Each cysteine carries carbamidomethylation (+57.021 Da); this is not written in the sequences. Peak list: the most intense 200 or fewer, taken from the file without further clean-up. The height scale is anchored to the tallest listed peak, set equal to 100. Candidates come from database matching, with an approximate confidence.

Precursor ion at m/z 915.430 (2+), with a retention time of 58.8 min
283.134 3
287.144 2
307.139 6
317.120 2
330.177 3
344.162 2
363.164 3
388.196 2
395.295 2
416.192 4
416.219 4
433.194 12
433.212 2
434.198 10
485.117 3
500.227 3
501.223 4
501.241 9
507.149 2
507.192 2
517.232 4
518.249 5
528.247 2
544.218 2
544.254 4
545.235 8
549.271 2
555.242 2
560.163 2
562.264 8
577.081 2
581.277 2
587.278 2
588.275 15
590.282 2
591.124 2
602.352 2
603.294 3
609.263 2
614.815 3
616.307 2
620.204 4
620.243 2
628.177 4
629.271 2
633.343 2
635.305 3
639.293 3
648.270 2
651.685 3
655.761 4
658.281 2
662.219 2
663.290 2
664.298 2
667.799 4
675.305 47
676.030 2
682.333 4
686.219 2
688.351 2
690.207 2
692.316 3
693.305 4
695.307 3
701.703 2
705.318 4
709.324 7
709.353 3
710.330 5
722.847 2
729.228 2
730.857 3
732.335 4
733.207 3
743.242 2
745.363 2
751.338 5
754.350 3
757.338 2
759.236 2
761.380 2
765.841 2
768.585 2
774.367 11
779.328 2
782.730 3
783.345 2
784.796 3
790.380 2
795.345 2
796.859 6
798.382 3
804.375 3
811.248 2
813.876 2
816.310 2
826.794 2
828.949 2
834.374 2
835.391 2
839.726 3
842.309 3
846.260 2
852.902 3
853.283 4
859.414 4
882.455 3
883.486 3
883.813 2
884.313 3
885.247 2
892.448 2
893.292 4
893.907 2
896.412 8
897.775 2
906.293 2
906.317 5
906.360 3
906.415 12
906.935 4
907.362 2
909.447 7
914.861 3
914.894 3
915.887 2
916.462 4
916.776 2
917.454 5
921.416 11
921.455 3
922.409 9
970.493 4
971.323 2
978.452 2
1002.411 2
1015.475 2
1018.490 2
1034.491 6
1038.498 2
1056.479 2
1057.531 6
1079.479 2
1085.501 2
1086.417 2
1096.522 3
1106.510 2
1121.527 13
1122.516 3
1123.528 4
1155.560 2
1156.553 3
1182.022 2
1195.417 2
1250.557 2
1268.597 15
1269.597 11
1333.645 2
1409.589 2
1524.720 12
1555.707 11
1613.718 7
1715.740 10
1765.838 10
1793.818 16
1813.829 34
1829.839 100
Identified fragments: {"501.241": "y4", "588.275": "y5", "675.305": "y6", "774.367": "y7", "921.416": "y8", "1034.491": "y9", "1121.527": "y10", "1268.597": "y11", "1524.720": "y13", "562.264": "b5", "709.324": "b6", "909.447": "b8", "1056.479": "b9", "1155.560": "b10", "658.281": "y6-NH3", "757.338": "y7-NH3", "970.493": "y9-CH4SO", "1057.531": "y10-CH4SO", "754.350": "y13-NH3²⁺", "804.375": "y14-H2O²⁺", "416.192": "b4-H2O", "544.254": "b5-H2O", "545.235": "b5-NH3", "692.316": "b6-NH3", "779.328": "b7-NH3", "906.415": "precursor-H2O²⁺", "363.164": "internal-QFS", "710.330": "b6 M+1", "1156.553": "b10 M+1", "1269.597": "y11 M+1"}
Candidate peptides: {"FGTQQFSIM(+15.99)VSSPDNR": "firm"}
Modifications: oxidation on M9
Formula: C78H120N22O27S
Calculated mass: 1828.8414 Da
Explained intensity: 30%
Precursor neutral mass: 1828.845 Da
Order taken from the database: F1-T3, P13-R16

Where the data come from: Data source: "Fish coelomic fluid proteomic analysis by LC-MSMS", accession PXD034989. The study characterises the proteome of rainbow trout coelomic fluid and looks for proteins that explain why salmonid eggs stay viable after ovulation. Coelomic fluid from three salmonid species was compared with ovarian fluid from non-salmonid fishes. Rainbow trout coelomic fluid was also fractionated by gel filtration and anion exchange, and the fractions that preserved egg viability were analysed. Proteins were cut into peptides with trypsin. Spectrometer: timsTOF Pro.